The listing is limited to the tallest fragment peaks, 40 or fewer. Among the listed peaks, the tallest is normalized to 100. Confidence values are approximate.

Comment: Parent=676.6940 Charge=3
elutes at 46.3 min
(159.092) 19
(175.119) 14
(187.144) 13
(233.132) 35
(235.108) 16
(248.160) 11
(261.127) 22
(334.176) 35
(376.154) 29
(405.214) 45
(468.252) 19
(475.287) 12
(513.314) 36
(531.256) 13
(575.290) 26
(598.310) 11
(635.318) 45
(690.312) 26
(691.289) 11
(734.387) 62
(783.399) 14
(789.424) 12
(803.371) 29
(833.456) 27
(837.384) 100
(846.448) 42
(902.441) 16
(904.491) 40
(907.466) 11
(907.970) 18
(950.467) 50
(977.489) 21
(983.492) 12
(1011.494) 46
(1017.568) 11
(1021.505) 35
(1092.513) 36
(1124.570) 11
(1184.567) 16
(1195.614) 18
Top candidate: LTAERPDPMLAVVC[+57.0215]GAVTK 99%
PTMs: carbamidomethylation on C14; Calculated mass: 2027.0544 Da; Precursor mass error: +2.9 ppm; Backbone bonds with an ion: 9 of 18; Precursor neutral mass: 2027.060 Da; Order taken from the database: L1-T2, A3-D7, P8-M9, G15-V17, T18-K19
Annotated peaks: y2 at 248.160, y5 at 475.287, y6 at 635.318, y7 at 734.387, y8 at 833.456, y9 at 904.491, y10 at 1017.568, y17^2 at 907.466, b7 at 783.399, b9 at 1011.494, b10 at 1124.570, b11 at 1195.614, b11^2 at 598.310, a2 at 187.144, a9 at 983.492, y17^2 iso1 at 907.970

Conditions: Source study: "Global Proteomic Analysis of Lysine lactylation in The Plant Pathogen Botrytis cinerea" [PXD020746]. Proteome-wide survey of lysine lactylation in the necrotrophic plant pathogen Botrytis cinerea. Mycelial proteins from a pooled set of cultures were digested, lactylated peptides were enriched with a pan anti-lactyllysine antibody and identified by LC-MS/MS; there is no comparison between conditions. Conditions of this sample: organism: Botrytis cinerea; strain: B05.10; material: mycelium; genotype: wild type; medium: YEPD; extract: anti-lactyllysine enriched tryptic peptides. The sample was digested using trypsin. Instrument used: Q Exactive HF. Fragmentation used: HCD.